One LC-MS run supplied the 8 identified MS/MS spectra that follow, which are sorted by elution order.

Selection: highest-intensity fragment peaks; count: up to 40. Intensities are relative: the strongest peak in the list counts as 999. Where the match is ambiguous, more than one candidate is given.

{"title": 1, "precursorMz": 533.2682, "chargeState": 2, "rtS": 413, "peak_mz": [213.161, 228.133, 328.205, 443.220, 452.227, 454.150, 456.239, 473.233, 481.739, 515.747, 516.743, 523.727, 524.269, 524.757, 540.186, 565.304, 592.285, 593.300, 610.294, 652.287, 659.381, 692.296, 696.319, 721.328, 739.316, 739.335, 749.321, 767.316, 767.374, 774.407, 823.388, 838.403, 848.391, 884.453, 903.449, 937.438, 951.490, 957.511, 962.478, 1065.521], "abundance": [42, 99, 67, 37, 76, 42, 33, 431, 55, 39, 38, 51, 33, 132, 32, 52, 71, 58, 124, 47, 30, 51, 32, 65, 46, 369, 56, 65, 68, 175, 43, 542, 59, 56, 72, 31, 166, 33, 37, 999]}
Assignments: 473.233: y4, 610.294: y5 +H, 739.335: y6 +E, 838.403: y7 +V, 951.490: y8 +L, 228.133: b2 +NL, 456.239: b4 +VE, 593.300: b5 +H, 592.285: y5-H2O, 721.328: y6-H2O, 565.304: a5, 524.269: parent-H2O++, 524.757: parent-NH3++, 213.161: LV internal
ID: NLVEHPNDK
ID confidence: near certain
Precursor mass error: -3.0 ppm | Organism: Saccharomyces cerevisiae

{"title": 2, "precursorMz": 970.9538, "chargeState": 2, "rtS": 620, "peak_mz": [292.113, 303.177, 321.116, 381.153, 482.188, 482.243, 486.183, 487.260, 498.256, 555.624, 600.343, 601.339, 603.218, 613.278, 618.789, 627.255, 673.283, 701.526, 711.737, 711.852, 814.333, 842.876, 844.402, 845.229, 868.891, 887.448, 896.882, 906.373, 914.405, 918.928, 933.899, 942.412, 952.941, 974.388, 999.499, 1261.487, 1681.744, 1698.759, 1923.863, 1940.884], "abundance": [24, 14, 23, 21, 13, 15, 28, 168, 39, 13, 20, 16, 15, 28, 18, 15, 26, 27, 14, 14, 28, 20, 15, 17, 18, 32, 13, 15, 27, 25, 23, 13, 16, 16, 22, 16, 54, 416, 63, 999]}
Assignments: 303.177: y2 +QR, 487.260: y4 +PS, 600.343: y5 +I, 999.499: y9, 1698.759: y16, 914.405: y17++ +E, 498.256: b5, 613.278: b6 +D, 942.412: b9 +DDV, 1681.744: y16-NH3, 1940.884: parent, 486.183: PSADD internal
ID: IEPSADDDVNNGNIPSQR
ID confidence: very likely
Precursor mass error: +3.0 ppm | Organism: Saccharomyces cerevisiae

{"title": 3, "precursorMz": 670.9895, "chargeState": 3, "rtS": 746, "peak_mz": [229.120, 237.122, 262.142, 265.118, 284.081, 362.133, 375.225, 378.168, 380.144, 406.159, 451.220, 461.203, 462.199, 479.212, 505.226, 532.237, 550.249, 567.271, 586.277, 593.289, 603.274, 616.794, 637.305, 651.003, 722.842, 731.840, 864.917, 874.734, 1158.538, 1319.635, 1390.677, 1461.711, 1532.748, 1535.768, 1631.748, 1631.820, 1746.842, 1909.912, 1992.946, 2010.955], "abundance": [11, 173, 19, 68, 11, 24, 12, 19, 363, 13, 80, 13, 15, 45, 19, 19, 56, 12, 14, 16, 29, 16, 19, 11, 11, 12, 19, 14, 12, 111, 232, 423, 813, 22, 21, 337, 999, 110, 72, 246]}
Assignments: 262.142: y2 +DK, 375.225: y3 +L, 567.271: y9++, 1319.635: y11 +SV, 1390.677: y12 +A, 1461.711: y13 +A, 1532.748: y14 +A, 1631.820: y15 +V, 1746.842: y16 +D, 1909.912: y17 +Y, 637.305: y17+++, 265.118: b2 +TY, 380.144: b3 +D, 479.212: b4 +V, 550.249: b5 +A, 451.220: y7-NH3++, 722.842: y13-NH3++, 864.917: y16-H2O++, 362.133: b3-H2O, 461.203: b4-H2O, 532.237: b5-H2O, 603.274: b6-H2O, 616.794: b12-NH3++, 237.122: a2, 2010.955: parent, 378.168: YDV internal
ID: TYDVAAASVTNREEELDK
ID confidence: near certain
Precursor mass error: -3.7 ppm | Organism: Saccharomyces cerevisiae

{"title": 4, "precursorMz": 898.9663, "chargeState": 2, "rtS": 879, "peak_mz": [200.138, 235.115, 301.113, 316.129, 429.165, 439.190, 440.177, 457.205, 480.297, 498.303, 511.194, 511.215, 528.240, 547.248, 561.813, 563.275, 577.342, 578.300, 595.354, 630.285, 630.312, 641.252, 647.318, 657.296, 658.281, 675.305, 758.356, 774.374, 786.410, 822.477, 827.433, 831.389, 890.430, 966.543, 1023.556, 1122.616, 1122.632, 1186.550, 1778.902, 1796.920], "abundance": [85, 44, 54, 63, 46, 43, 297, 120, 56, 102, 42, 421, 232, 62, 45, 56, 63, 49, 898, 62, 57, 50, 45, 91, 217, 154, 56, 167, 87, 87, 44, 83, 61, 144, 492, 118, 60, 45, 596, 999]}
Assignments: 498.303: y4, 595.354: y5 +P, 822.477: y7 +NI, 966.543: y9 +GS, 1023.556: y10 +G, 1122.632: y11 +V, 561.813: y11++, 457.205: b4, 528.240: b5 +A, 675.305: b6 +F, 774.374: b7 +V, 831.389: b8 +G, 480.297: y4-H2O, 577.342: y5-H2O, 439.190: b4-H2O, 440.177: b4-NH3, 511.215: b5-NH3, 657.296: b6-H2O, 658.281: b6-NH3, 200.138: a2, 1796.920: parent, 301.113: NDA internal
ID: QVNDAFVGGSNIPHTLK
ID confidence: near certain
Precursor mass error: -2.0 ppm | Organism: Saccharomyces cerevisiae

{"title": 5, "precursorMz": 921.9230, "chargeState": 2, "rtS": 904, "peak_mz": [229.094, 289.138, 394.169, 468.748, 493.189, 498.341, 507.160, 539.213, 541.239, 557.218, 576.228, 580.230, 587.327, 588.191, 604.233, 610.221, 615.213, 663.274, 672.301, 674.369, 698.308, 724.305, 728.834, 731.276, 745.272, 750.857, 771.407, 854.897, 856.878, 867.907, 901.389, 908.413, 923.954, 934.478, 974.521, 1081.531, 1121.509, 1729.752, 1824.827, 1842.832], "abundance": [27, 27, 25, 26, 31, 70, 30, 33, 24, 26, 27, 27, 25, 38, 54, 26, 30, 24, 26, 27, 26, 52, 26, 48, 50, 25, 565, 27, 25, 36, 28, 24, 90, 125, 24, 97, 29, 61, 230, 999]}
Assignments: 587.327: y5, 674.369: y6 +S, 771.407: y7 +P, 934.478: y8 +Y, 1081.531: y9 +F, 750.857: y13++, 1729.752: y15 +DN, 604.233: b5, 856.878: y15-NH3++, 698.308: b7-CH4SO, 745.272: b7-NH3, 1842.832: parent
ID: IDNNM[+15.9949]SAFYPSINANR
ID confidence: near certain
Precursor mass error: -2.8 ppm | Organism: Saccharomyces cerevisiae

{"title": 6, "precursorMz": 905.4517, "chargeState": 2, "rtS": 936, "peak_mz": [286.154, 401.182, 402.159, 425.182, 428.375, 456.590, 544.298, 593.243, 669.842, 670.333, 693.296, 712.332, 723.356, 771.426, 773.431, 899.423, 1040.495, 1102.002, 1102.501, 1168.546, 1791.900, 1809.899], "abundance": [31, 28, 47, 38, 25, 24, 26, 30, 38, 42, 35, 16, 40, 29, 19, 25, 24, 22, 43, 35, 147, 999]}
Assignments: 771.426: y7, 669.842: y12++, 286.154: b2 +VW, 401.182: b3 +D, 1168.546: b10, 1809.899: parent
ID: VWDAHTETVEVDIPAK
ID confidence: very likely
Precursor mass error: -3.1 ppm | Organism: Saccharomyces cerevisiae

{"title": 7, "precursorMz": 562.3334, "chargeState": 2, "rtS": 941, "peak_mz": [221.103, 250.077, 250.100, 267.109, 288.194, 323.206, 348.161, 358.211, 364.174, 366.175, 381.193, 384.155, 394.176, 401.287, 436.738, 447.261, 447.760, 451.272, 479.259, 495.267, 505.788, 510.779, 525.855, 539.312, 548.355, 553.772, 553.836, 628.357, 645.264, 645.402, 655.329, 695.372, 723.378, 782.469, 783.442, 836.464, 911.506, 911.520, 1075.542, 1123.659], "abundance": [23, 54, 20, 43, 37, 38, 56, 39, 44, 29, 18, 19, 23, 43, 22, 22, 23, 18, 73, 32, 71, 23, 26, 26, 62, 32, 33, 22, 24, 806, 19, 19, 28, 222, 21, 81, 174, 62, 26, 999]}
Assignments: 401.287: y3 +LIR, 548.355: y4 +F, 645.402: y5 +P, 323.206: y5++, 782.469: y6 +H, 911.506: y7 +E, 505.788: y8++ +V, 479.259: b4, 723.378: b6 +PF, 836.464: b7 +L, 1123.659: parent, 267.109: EH internal, 358.211: PFL internal, 366.175: VEH internal, 495.267: HPFL internal
ID: LVEHPFLIR
ID confidence: near certain
Precursor mass error: -2.4 ppm | Organism: Saccharomyces cerevisiae

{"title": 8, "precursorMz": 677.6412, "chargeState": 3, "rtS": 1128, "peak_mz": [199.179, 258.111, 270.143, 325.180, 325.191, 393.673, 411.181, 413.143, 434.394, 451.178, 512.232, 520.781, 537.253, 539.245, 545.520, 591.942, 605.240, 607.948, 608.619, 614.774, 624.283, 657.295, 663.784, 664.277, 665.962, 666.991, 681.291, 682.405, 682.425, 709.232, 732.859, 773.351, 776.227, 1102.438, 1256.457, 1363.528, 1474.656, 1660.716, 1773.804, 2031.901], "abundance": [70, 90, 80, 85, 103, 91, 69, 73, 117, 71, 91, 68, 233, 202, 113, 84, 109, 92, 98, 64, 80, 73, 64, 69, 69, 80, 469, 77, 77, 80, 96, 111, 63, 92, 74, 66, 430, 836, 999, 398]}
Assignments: 681.291: y10++, 1474.656: y11 +L, 773.351: y12++ +A, 1660.716: y13 +D, 1773.804: y14 +I, 591.942: y14+++, 258.111: b2 +EQ, 657.295: y5-NH3, 393.673: y6-NH3++, 614.774: y9-H2O++, 539.245: b5-H2O
ID: EQIDALDEWQEHFENK
ID confidence: very likely
Precursor mass error: +0.0 ppm | Organism: Saccharomyces cerevisiae

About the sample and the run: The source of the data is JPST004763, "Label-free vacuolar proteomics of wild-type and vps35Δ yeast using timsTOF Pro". Species sampled: Saccharomyces cerevisiae. Vacuoles were isolated from wild-type and vps35 deletion Saccharomyces cerevisiae grown to stationary phase and analysed by label-free proteomics. The aim was to identify retromer cargoes that accumulate in vacuoles when the retromer subunit Vps35 is missing. Isolated vacuoles digested with the iST kit; label-free DDA-PASEF on a timsTOF Pro; searched against UniProt yeast with PEAKS Studio X at 1% FDR. The protein sample was treated with trypsin for digestion. Instrument = timsTOF Pro.